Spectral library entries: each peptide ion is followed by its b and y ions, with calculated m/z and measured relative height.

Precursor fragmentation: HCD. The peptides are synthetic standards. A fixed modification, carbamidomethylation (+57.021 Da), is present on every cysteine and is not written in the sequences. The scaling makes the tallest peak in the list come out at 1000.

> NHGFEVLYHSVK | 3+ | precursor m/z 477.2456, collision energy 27
147.113 = 190 y1
235.640 = 130 y4^2
246.181 = 40 y2
252.109 = 530 b2
293.124 = 70 b5^2
309.131 = 70 b3
317.171 = 290 y5^2
333.213 = 250 y3
342.659 = 60 b6^2
373.713 = 320 y6^2
399.201 = 40 b7^2
423.248 = 170 y7^2
456.199 = 170 b4
470.272 = 560 y4
487.769 = 50 y8^2
549.262 = 70 b9^2
561.303 = 40 y9^2
585.242 = 800 b5
589.814 = 550 y10^2
592.778 = 130 b10^2
633.336 = 1000 y5
642.312 = 50 b11^2
658.343 = 60 y11^2
684.310 = 760 b6
746.420 = 490 y6
797.394 = 200 b7
845.488 = 90 y7
960.457 = 50 b8
974.531 = 40 y8

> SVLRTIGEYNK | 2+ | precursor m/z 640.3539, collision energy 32
147.113 = 344 y1
187.108 = 125 b2
261.156 = 406 y2
424.219 = 219 y3
456.293 = 94 b4
547.304 = 62 y9^2
557.341 = 62 b5
610.283 = 125 y5
670.425 = 188 b6
727.446 = 125 b7
824.415 = 62 y7
856.489 = 1000 b8
1019.552 = 438 b9
1093.600 = 62 y9
1133.595 = 312 b10

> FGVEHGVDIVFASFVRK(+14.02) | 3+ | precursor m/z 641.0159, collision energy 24
161.128 = 50 y1
205.097 = 80 b2
304.166 = 80 b3
433.208 = 70 b4
434.756 = 90 y7^2
484.290 = 80 y8^2
540.832 = 90 y9^2
570.267 = 190 b5
598.345 = 150 y10^2
647.880 = 50 y11^2
650.398 = 80 y5
676.390 = 790 y12^2
721.436 = 70 y6
744.920 = 1000 y13^2
809.441 = 660 y14^2
841.384 = 70 b8
858.975 = 150 y15^2
868.504 = 170 y7
880.960 = 210 b16^2
887.486 = 160 y16^2
954.468 = 150 b9
1053.536 = 200 b10

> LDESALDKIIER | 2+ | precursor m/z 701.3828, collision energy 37
175.119 = 490 y1
229.118 = 800 b2
304.162 = 150 y2
358.161 = 160 b3
387.229 = 30 y6^2
417.246 = 370 y3
443.771 = 90 y7^2
445.193 = 40 b4
479.290 = 120 y8^2
516.230 = 100 b5
522.806 = 290 y9^2
530.330 = 410 y4
587.327 = 200 y10^2
644.841 = 380 y11^2
658.425 = 950 y5
773.452 = 1000 y6
886.536 = 780 y7
957.573 = 590 y8
985.520 = 30 b9
1044.605 = 660 y9
1173.647 = 310 y10
1288.674 = 150 y11

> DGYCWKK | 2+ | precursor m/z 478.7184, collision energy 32
147.113 = 417 y1
173.056 = 181 b2
275.208 = 306 y2
311.163 = 111 y4^2
336.119 = 153 b3
392.694 = 417 y5^2
421.205 = 1000 y6^2
461.287 = 333 y3
496.150 = 83 b4
621.318 = 986 y4
784.381 = 236 y5
810.324 = 14 b6
841.403 = 111 y6

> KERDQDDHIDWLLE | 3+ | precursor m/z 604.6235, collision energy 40
148.060 = 550 y1
261.145 = 260 y2
414.246 = 20 b3
444.196 = 30 b7^2
512.726 = 510 b8^2
529.273 = 50 b4
569.268 = 190 b9^2
578.269 = 10 y9^2
626.781 = 1000 b10^2
657.331 = 10 b5
719.821 = 160 b11^2
772.358 = 100 b6
776.363 = 50 b12^2
887.385 = 160 b7
1024.444 = 60 b8
1137.528 = 20 b9
1252.555 = 30 b10

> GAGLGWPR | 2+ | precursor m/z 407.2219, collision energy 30
129.066 = 160 b2
175.119 = 80 y1
186.087 = 160 b3
272.172 = 200 y2
299.171 = 10 b4
314.682 = 20 y5^2
458.251 = 100 y3
515.273 = 1000 y4
628.357 = 80 y5
685.378 = 430 y6

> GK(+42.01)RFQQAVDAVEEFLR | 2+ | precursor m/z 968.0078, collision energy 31
175.119 = 400 y1
228.134 = 170 b2
288.203 = 60 y2
384.235 = 130 b3
435.271 = 340 y3
531.304 = 50 b4
536.780 = 80 b9^2
564.314 = 320 y4
572.299 = 80 b10^2
693.357 = 60 y5
854.444 = 50 y14^2
858.458 = 50 b7
863.462 = 1000 y7
957.526 = 60 b8
978.489 = 200 y8
1072.553 = 940 b9
1077.557 = 180 y9
1143.591 = 140 b10
1148.595 = 150 y10
1371.702 = 160 b12
1500.744 = 220 b13
1551.780 = 160 y13

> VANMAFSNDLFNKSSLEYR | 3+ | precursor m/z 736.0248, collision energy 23
171.113 = 150 b2
285.156 = 270 b3
338.182 = 50 y2
416.196 = 90 b4
487.233 = 110 b5
572.293 = 40 y9^2
628.835 = 30 y10^2
634.302 = 30 b6
667.341 = 20 y5
726.851 = 20 b13^2
743.370 = 80 y12^2
754.373 = 50 y6
786.886 = 340 y13^2
860.420 = 850 y14^2
895.939 = 1000 y15^2
961.459 = 280 y16^2
1018.481 = 530 y17^2
1053.999 = 190 y18^2

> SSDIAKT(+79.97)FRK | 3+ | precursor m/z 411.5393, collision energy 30
147.113 = 400 y1
175.071 = 1000 b2
225.645 = 60 y3^2
290.098 = 400 b3
303.214 = 170 y2
316.152 = 370 y4^2
380.199 = 130 y5^2
403.182 = 160 b4
415.718 = 400 y6^2
450.282 = 880 y3
472.260 = 590 y7^2
474.219 = 90 b5
529.773 = 560 y8^2
573.289 = 350 y9^2
830.428 = 230 y6

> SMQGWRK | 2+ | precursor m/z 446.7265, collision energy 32
147.113 = 160 y1
219.080 = 170 b2
303.214 = 60 y2
337.690 = 130 y5^2
347.138 = 40 b3
403.211 = 200 y6^2
404.160 = 20 b4
489.293 = 70 y3
546.315 = 740 y4
674.373 = 1000 y5
746.340 = 20 b6
805.414 = 40 y6

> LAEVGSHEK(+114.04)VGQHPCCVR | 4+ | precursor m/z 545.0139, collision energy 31
175.119 = 30 y1
185.128 = 260 b2
314.171 = 70 b3
346.154 = 100 y5^2
414.684 = 50 y6^2
507.224 = 50 y8^2
540.921 = 100 y12^3
556.758 = 50 y9^2
569.932 = 70 y13^3
588.939 = 440 y14^3
621.962 = 550 y15^3
664.976 = 860 y16^3
675.344 = 40 b12^2
677.827 = 40 y10^2
688.655 = 1000 y17^3
691.301 = 260 y5
742.348 = 90 y11^2
743.873 = 20 b13^2
810.878 = 60 y12^2
854.394 = 40 y13^2
882.904 = 110 y14^2
932.439 = 30 y15^2
1013.440 = 20 y8

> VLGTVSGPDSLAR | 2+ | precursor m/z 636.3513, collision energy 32
175.119 = 70 y1
213.160 = 370 b2
246.156 = 30 y2
270.181 = 120 b3
329.680 = 30 y6^2
358.190 = 10 y7^2
359.240 = 20 y3
371.229 = 130 b4
401.706 = 20 y8^2
446.272 = 220 y4
451.241 = 20 y9^2
470.297 = 20 b5
586.817 = 10 y12^2
658.352 = 180 y6
715.373 = 420 y7
802.405 = 1000 y8
901.474 = 300 y9
1002.521 = 80 y10
1059.543 = 600 y11
1172.627 = 30 y12